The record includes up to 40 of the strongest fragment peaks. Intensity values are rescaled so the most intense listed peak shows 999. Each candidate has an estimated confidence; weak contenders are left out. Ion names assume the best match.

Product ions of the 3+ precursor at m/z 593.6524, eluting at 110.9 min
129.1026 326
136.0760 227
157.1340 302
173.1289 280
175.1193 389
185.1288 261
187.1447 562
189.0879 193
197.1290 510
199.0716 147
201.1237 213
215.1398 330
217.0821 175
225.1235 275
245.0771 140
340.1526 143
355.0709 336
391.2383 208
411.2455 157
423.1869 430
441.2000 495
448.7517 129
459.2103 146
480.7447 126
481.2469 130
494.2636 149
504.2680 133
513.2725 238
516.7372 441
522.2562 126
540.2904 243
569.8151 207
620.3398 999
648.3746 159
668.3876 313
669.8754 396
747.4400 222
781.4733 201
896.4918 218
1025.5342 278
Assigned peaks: y1 = 175.1193; y3 = 411.2455; y4 = 540.2904; y5 = 668.3876; y6 = 781.4733; y6++ = 391.2383; y7 = 896.4918; y7++ = 448.7517; y8 = 1025.5342; y8++ = 513.2725; y9++ = 569.8151; y10++ = 620.3398; y11++ = 669.8754; b3 = 340.1526; b4 = 441.2000; y8-H2O++ = 504.2680; b2-H2O = 225.1235; b4-H2O = 423.1869; b5-H2O = 522.2562; a2 = 215.1398; int TV-CO = 173.1289; int D(-h2o)T = 199.0716; int TV = 201.1237; int ED-CO = 217.0821; int ED = 245.0771; int TLED = 459.2103
Likeliest peptide: ELD(-h2o)TVTLEDIKEHVR
Confidence: toss-up, 45%
Alternatives: ELDT(-h2o)VTLEDIKEHVR - long shot, 25%; E(-h2o)LDTVTLEDIKEHVR - long shot, 15%
Positional isomers that this scan does not fully resolve.
Precursor neutral mass: 1777.935 Da

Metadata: Derived from Mus musculus. Protease used: trypsin. Spectra from Q Exactive Plus, fragmentation method HCD.